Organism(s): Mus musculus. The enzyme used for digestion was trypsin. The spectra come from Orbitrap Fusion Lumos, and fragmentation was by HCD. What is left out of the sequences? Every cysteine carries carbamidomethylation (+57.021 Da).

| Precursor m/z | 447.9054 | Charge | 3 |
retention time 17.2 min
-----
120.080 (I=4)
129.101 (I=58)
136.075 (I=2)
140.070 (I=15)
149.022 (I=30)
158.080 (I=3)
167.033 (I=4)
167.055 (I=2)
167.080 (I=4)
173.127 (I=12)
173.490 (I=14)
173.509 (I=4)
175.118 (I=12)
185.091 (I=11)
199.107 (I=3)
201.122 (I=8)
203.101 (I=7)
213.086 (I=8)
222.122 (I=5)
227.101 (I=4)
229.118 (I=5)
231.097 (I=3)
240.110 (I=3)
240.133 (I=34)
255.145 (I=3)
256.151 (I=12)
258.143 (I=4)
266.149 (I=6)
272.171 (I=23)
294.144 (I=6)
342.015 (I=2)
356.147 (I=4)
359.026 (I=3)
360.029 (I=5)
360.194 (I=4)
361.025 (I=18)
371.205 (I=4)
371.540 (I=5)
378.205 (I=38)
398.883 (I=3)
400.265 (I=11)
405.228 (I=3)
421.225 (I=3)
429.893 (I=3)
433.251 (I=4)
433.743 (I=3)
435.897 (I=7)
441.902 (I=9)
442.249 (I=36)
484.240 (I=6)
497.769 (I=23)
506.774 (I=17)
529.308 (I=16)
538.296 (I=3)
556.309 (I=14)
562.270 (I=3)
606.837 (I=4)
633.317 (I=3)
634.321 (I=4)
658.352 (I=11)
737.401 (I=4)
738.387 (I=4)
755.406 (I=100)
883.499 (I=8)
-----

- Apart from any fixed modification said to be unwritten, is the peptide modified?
  No, none to report.

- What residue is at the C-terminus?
  Arginine, i.e. R.

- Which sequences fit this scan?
  #1 ETVEKPEEKPR, 99%

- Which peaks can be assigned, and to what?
  m/z 173.127: int(TV-CO)
m/z 175.118: y1
m/z 199.107: int(PE-CO)
m/z 201.122: int(TV)
m/z 203.101: a2
m/z 213.086: b2-H2O
m/z 227.101: int(PE)
m/z 229.118: int(VE)
m/z 231.097: b2
m/z 240.133: int(EK-H2O)
m/z 255.145: y2-NH3
m/z 256.151: y4-H2O²⁺
m/z 258.143: int(EK)
m/z 272.171: y2
m/z 356.147: int(PEE)
m/z 371.205: y9³⁺
m/z 371.540: y9³⁺ isotope
m/z 378.205: y6²⁺
m/z 400.265: y3
m/z 433.251: y7-H2O²⁺
m/z 433.743: y7-NH3²⁺
m/z 441.902: p-H2O³⁺
m/z 442.249: y7²⁺
m/z 484.240: int(EKPE)
m/z 497.769: y8-H2O²⁺
m/z 506.774: y8²⁺
m/z 529.308: y4
m/z 556.309: y9²⁺
m/z 606.837: y10²⁺
m/z 658.352: y5
m/z 737.401: y6-H2O
m/z 755.406: y6
m/z 883.499: y7